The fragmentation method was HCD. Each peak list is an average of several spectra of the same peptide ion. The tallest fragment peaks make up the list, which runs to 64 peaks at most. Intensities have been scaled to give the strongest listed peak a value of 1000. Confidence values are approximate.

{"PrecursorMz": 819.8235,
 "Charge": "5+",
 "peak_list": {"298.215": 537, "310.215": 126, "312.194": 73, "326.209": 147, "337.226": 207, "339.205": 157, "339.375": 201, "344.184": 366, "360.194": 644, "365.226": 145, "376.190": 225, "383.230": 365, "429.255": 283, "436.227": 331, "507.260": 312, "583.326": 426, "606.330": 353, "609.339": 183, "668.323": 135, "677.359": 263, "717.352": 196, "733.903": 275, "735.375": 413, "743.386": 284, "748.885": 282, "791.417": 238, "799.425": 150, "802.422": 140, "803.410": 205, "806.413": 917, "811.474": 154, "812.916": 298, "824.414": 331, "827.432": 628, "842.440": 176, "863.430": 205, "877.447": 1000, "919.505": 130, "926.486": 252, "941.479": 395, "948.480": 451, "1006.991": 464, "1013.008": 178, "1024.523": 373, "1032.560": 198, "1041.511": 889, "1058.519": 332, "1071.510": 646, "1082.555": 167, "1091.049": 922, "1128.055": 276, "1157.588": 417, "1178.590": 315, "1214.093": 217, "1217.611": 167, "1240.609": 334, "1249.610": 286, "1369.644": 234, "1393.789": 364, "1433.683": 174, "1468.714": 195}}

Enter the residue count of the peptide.
A total of 37 residues.

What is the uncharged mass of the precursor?
By the relation M = (m/z − 1.00728) × 5, M is 4094.081 Da.

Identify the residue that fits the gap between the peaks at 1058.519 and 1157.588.
The gap amounts to 99.069; the matching residue is valine (V) at residue mass 99.068.

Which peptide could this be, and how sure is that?
IALMPQSTSEVLTLLAATLEMQEQYADRPIITMSMAK
Assignment confidence: very strong, 99%

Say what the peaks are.
298.215 -> b3 | 344.184 -> TLE internal | 383.230 -> y10(3+) | 429.255 -> b4 | 436.227 -> y4 | 668.323 -> y6 | 748.885 -> y13(2+) | 812.916 -> y14(2+) | 824.414 -> b8-H2O | 842.440 -> b8 | 877.447 -> y15(2+) | 941.479 -> y16(2+) | 1006.991 -> y17(2+) | 1024.523 -> prec(4+) | 1041.511 -> b10-NH3 | 1058.519 -> b10 | 1071.510 -> y18(2+) | 1128.055 -> y19(2+) | 1157.588 -> b11 | 1178.590 -> y20(2+) | 1214.093 -> y21(2+) | 1240.609 -> y22-H2O(2+) | 1249.610 -> y22(2+)

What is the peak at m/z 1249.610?
That's y22(2+) at m/z 1249.610, in other words the last 22 residues (AATLEMQEQYADRPIITMSMAK), charge 2+.

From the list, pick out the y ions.
y4, y6, y10, y13, y14, y15, y16, y17, y18, y19, y20, y21 and y22.

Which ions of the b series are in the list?
b3, b4, b8, b10 and b11.